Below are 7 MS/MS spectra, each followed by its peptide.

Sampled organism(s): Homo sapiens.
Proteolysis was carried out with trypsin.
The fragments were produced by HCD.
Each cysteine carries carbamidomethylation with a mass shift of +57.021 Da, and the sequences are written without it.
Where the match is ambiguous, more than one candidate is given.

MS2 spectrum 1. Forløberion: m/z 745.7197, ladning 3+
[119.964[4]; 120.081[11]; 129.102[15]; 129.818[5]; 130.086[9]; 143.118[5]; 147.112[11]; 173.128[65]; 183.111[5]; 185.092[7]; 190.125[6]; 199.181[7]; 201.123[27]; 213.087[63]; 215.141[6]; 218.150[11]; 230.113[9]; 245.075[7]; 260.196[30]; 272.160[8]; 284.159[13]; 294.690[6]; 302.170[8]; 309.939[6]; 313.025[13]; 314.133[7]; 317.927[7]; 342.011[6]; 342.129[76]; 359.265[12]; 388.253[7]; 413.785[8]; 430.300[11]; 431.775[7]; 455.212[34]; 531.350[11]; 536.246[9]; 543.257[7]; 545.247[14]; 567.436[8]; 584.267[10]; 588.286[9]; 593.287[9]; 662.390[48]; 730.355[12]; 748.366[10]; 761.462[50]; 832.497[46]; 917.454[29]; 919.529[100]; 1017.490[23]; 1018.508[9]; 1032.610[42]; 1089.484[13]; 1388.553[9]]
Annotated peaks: 120.081: immonium F; 129.102: y1-H2O; 130.086: y1-NH3; 147.112: y1; 260.196: y2; 272.160: int LSA; 314.133: int TPD; 342.129: int PDE; 359.265: y3; 430.300: y4; 455.212: int PDEL; 531.350: y5; 662.390: y6; 761.462: y7; 832.497: y8; 919.529: y9; 1032.610: y10
Candidate peptides:
* [Acetyl]-GGFKDTTPDELLSAVMTAVLK (85%)
* another sequence or form (15%)
Modified residues: acetylation on the N-terminus
From protein: 3-ketoacyl-CoA thiolase, peroxisomal (ACAA1, P09110)

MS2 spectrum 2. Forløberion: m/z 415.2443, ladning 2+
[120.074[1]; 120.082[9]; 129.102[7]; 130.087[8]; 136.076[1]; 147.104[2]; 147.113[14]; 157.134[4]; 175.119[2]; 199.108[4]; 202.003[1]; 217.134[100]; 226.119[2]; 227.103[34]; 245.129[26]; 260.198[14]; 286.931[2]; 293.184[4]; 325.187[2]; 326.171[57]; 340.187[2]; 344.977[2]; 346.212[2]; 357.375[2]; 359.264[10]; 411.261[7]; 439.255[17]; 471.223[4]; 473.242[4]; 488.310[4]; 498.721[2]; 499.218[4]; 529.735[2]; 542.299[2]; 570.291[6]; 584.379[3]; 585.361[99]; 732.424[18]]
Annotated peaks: 120.082: immonium F; 129.102: y1-H2O; 130.087: y1-NH3; 147.113: y1; 199.108: int PQ[Deamidated]-CO; 217.134: a2; 227.103: int PQ[Deamidated]; 245.129: b2; 260.198: y2; 293.184: y5++; 326.171: int PQ[Deamidated]V; 359.264: y3; 439.255: int PQ[Deamidated]VI; 471.223: b4; 473.242: int FPQ[Deamidated]V; 488.310: y4; 542.299: a5; 570.291: b5; 585.361: y5; 732.424: y6
Candidate peptides:
* PFPQ[Deamidated]VIK (99%)
Modified residues: deamidation on Q4
From protein: Fructose-bisphosphate aldolase A (ALDOA, P04075)

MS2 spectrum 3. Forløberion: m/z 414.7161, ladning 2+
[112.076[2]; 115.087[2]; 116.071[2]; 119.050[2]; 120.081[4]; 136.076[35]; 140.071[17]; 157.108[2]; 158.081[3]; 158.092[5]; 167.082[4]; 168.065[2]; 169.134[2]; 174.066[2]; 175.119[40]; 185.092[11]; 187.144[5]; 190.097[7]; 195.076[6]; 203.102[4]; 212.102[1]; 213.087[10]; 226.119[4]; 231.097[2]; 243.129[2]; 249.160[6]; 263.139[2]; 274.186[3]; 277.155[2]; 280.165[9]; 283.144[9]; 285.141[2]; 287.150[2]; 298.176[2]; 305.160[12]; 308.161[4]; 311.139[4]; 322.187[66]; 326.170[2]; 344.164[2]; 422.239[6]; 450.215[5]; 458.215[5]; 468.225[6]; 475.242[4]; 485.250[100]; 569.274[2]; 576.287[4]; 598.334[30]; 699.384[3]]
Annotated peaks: 120.081: immonium F; 136.076: immonium Y; 157.108: y1-H2O; 158.092: y1-NH3; 175.119: y1; 203.102: a2; 213.087: b2-H2O; 231.097: b2; 249.160: int IY-CO; 277.155: int IY; 283.144: int YF-CO; 305.160: y2-NH3; 311.139: int YF; 322.187: y2; 326.170: b3-H2O; 468.225: y3-NH3; 485.250: y3; 598.334: y4; 699.384: y5
Candidate peptides:
* Q[Deamidated]TIYFR (99%)
Modified residues: deamidation on Q1
From protein: Cell adhesion molecule 1 (CADM1, Q9BY67)

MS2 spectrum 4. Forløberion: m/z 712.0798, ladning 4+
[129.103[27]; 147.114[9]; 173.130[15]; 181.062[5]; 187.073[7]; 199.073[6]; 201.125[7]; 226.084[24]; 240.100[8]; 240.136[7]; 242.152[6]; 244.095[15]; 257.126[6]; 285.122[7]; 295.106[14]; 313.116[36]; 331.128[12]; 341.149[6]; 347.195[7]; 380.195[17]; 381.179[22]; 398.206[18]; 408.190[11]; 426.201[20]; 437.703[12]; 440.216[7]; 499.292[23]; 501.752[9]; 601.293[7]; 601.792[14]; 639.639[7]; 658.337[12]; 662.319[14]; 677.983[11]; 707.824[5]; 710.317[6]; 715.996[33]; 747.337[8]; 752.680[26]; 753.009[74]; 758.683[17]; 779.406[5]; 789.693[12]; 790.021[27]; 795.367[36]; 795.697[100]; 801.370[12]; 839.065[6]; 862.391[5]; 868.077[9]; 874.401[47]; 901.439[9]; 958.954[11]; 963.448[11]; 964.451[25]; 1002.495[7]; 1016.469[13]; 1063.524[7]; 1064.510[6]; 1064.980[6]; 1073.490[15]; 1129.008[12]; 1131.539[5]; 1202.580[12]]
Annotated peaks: 129.103: y1-H2O; 147.114: y1; 173.130: int SL-CO; 201.125: int SL; 226.084: b2-H2O; 242.152: int LQ; 244.095: b2; 257.126: int QQ; 313.116: b3-H2O; 331.128: b3; 347.195: y3; 426.201: b4-H2O; 437.703: y7++; 501.752: y8++; 601.293: y15+++; 601.792: y10++; 639.639: y16+++; 658.337: y11++; 662.319: y5; 677.983: y17+++; 707.824: p-NH3++++; 715.996: y18+++; 758.683: y19+++; 779.406: y13++; 801.370: y20+++; 839.065: y21+++; 868.077: y22+++; 874.401: y7; 901.439: y15++; 958.954: y16++; 1002.495: y8; 1016.469: y17++; 1064.980: y18-NH3++; 1073.490: y18++; 1129.008: y19-NH3++; 1131.539: y9; 1202.580: y10
Candidate peptides:
* ENSLQQNDDDENKIAEKPDWEAEK (99%)
Modified residues: none
From protein: Nuclear factor erythroid 2-related factor 3 (NFE2L3, Q9Y4A8)

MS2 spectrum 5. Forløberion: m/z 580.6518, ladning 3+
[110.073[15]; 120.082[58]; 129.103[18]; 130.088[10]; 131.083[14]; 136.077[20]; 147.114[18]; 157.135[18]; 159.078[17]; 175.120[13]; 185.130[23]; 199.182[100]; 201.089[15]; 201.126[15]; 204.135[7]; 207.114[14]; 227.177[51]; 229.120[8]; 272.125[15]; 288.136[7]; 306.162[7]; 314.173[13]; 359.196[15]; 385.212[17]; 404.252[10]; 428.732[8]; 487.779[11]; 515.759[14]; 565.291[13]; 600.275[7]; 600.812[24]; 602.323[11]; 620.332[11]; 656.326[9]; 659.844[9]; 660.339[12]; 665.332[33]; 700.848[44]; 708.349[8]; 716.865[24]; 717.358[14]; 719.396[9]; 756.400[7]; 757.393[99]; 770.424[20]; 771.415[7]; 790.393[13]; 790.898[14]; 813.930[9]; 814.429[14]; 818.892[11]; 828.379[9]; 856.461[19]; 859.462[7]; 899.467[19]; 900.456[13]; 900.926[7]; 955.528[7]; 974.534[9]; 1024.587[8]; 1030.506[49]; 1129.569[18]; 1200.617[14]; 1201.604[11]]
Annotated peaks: 129.103: y1-H2O; 130.088: y1-NH3; 147.114: y1; 157.135: int LA-CO; 185.130: int LA; 199.182: a2; 201.089: int AE; 227.177: b2; 272.125: int AEA; 314.173: int LAE; 359.196: y3; 385.212: int LAEA; 515.759: y9++; 565.291: y10++; 600.812: y11++; 656.326: y12-H2O++; 665.332: y12++; 700.848: y13++; 757.393: y14++; 770.424: y7; 813.930: y15++; 814.429: y15++ iso1; 899.467: y8; 1030.506: y9; 1129.569: y10; 1200.617: y11
Candidate peptides:
* LILAEAVMEGRPTPDK (99%)
Modified residues: none
From protein: CDK5 regulatory subunit-associated protein 2 (CDK5RAP2, Q96SN8)

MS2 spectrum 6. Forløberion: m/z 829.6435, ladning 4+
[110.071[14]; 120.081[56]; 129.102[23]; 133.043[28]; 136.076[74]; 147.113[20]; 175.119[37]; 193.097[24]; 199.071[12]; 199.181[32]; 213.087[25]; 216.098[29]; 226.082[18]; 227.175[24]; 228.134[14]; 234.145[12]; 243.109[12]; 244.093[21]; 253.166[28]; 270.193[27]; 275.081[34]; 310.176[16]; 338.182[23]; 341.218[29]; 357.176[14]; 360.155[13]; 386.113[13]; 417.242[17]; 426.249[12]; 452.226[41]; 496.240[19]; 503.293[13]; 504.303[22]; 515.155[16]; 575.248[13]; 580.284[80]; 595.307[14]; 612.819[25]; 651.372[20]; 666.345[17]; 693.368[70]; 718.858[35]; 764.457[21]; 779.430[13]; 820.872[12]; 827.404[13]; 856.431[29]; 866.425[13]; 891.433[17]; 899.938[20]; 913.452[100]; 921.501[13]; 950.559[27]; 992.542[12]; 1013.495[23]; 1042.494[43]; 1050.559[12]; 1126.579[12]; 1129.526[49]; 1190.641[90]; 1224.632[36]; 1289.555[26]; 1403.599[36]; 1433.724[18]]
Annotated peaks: 110.071: immonium H; 120.081: immonium F; 133.043: immonium C(cam); 136.076: immonium Y; 175.119: y1; 213.087: int PD; 216.098: int SQ; 228.134: int IN; 243.109: int QN; 253.166: b2-NH3; 270.193: b2; 275.081: int CN; 338.182: y2; 360.155: int PDF; 417.242: b7-H2O++; 426.249: b7++; 452.226: y3; 504.303: b4; 575.248: int PDFSQ; 580.284: y4; 612.819: b10++; 651.372: b5; 693.368: y5; 718.858: b12++; 764.457: b6; 856.431: y6; 891.433: b15-NH3++; 899.938: b15++; 913.452: y7; 950.559: b8; 1013.495: b17++; 1042.494: y8; 1129.526: y9; 1224.632: b10; 1289.555: y10; 1403.599: y11
Candidate peptides:
* LRPHFLSVCNPDFSQINCSEGYIQNYR with an M+1 precursor (90%)
Modified residues: only the fixed ones
From protein: Phospholipid phosphatase 3 (PLPP3, O14495)

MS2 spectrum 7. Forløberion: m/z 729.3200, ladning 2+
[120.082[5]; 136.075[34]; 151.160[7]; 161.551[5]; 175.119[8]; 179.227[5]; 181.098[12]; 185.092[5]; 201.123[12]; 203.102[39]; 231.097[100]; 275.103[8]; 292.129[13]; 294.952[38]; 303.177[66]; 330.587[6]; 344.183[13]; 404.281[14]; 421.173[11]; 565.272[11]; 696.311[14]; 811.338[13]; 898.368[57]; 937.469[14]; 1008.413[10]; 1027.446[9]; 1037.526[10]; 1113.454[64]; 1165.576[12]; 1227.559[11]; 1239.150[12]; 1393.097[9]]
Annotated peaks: 120.082: immonium F; 175.119: y1; 201.123: int LS; 203.102: a2; 231.097: b2; 303.177: y2; 344.183: b3; 565.272: y4; 696.311: y5; 811.338: y6; 898.368: y7; 1008.413: y8-H2O; 1113.454: y9
Candidate peptides:
* TELSQSDMFDQR with an M+1 precursor (90%)
Modified residues: none
From protein: Eukaryotic peptide chain release factor subunit 1 (ETF1, P62495)